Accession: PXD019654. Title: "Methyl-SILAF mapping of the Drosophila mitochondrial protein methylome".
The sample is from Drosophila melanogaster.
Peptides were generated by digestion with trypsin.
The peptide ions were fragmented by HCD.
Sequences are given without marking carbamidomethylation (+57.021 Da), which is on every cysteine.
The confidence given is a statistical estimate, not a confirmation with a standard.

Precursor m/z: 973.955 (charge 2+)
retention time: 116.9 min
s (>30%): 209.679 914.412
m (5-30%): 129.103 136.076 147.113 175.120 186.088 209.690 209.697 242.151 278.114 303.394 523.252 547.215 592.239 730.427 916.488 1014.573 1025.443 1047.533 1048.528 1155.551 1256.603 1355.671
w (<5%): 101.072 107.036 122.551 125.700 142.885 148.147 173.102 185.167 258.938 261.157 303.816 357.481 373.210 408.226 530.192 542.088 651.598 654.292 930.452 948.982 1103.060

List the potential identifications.
* ANENYVTLQPYMDFNK - secure, 99%

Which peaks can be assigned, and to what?
101.072  Q immonium
129.103  y1-H2O
136.076  Y immonium
147.113  y1
186.088  b2
261.157  y2
408.226  y3
523.252  y4
592.239  b5
654.292  y5
914.412  y7
1025.443  y8-NH3
1155.551  y9
1256.603  y10
1355.671  y11

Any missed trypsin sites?
No.

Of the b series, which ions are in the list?
b2 and b5.

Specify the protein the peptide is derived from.
Serine--tRNA synthetase-like protein Slimp (Slimp, Q95T19), residues 32 to 47.